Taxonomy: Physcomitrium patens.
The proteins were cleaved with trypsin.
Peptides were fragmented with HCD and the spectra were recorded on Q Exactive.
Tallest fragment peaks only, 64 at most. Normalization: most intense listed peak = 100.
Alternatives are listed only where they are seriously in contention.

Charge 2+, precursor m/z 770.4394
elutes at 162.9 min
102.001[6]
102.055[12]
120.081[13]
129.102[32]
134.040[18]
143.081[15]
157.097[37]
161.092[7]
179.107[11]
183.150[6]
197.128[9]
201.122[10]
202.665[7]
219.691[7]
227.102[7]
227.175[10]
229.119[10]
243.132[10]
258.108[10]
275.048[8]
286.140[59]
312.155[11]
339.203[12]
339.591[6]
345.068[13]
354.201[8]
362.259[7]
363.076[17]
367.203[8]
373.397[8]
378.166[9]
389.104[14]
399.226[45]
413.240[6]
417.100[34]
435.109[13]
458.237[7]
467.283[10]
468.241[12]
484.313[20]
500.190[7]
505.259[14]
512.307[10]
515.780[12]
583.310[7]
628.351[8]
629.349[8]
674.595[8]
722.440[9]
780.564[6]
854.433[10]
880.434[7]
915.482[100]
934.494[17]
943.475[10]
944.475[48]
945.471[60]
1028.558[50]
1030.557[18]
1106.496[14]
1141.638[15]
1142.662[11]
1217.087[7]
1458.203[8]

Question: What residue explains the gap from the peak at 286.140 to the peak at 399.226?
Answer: The step is 113.086; leucine or isoleucine (L/I) has residue mass 113.084 and matches it.

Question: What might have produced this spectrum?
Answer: GVELILPVDVTAADK
Probability: 99%

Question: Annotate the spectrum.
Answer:
505.259  y5+
915.482  y9+
458.237  y9++
1028.558  y10+
1141.638  y11+
157.097  b2+
286.140  b3+
399.226  b4+
512.307  b5+
722.440  b7+
129.102  a2+
484.313  a5+
258.108  AAD internal
312.155  PVD internal
583.310  PVDVTA internal
102.055  imm(E)

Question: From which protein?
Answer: Phosphoglycerate kinase (LOC112281452, A9TC11), residues 336 to 350.

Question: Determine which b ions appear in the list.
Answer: b2, b3, b4, b5 and b7.